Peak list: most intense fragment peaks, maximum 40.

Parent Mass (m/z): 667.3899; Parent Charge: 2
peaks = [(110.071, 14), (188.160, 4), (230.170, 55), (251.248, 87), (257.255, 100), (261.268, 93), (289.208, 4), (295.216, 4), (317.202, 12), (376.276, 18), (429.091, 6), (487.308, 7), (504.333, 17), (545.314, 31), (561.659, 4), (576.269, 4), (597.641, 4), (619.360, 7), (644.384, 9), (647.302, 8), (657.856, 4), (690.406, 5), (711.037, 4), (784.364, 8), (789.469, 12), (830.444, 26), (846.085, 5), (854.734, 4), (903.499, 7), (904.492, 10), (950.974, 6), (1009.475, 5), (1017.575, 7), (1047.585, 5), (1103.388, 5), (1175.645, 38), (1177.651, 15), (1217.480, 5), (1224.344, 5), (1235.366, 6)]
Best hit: [TMT6plex]-SIDVADQK[TMT6plex] (prob. 99%)
PTMs: a TMT 6/10/11-plex tag on the N-terminus and a TMT 6/10/11-plex tag on K8
Mass error: -0.2 ppm
Cleavages seen: 7 of 7
Observed mass: 1332.765 Da
Order taken from the database: none
Ions assigned: 230.170 whole tag, 545.314 b3+, 830.444 b6+, 376.276 y1+, 504.333 y2+, 789.469 y5+, 317.202 b1+, 904.492 y6+, 644.384 b4+, 487.308 y2-NH3+, 1017.575 y7+, 619.360 y3+, 289.208 a1+

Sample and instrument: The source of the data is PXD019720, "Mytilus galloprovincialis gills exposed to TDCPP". Sample: Mytilus galloprovincialis. Sample details: run type: fraction series; material: gills; mixed conditions: control, solvent control (acetone) and TDCPP 10 µg/L at 7 and 28 days; extract: high pH reversed-phase peptide fraction; fraction: fraction 3. Digestion protease: trypsin. Acquisition was done on LTQ Orbitrap Elite.